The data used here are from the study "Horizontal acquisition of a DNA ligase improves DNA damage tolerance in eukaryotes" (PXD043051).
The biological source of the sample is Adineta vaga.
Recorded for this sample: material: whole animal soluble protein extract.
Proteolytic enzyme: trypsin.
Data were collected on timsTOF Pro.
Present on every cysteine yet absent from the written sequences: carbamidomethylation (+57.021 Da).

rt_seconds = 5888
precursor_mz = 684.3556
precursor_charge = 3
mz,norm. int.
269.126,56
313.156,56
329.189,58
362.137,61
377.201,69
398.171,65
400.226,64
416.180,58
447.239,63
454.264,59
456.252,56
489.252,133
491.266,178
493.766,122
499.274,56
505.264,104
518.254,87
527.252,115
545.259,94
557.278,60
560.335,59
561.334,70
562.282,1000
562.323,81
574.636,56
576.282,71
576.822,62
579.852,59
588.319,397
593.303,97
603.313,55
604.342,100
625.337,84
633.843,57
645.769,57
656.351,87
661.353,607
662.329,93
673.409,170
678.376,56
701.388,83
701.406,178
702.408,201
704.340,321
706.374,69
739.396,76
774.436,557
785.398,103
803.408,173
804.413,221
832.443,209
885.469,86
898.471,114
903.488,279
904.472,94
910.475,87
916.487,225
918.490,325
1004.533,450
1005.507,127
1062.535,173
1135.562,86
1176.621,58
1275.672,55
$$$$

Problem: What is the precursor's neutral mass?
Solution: Applying (m/z − 1.00728) × 3 yields 2050.045 Da.

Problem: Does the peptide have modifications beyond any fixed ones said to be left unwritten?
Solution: No, there is none to report.

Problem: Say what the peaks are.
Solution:
ion	m/z
y6	661.35
y7	774.44
y8	903.49
y9	1004.53
y10	1135.56
y16++	918.49
b3	313.16
b5	557.28
b6	704.34
b7	803.41
b8	916.49
y8-H2O	885.47
y9-H2O++	493.77
y13-NH3++	739.40
b7-H2O	785.40
b8-H2O	898.47
int MTE	362.14
int PPFF	489.25
int PFFV	491.27
int PPFFV	588.32
int PPFFVL	701.41

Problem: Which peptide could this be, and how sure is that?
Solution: SQPPFFVLMTELLGQTDK, 99%

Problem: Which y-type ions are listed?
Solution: y6, y7, y8, y9, y10 and y16.

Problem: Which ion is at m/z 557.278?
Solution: m/z 557.278 is assigned as b5, that is, the first 5 residues (SQPPF), charge 1+.

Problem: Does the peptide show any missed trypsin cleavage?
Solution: The peptide contains none.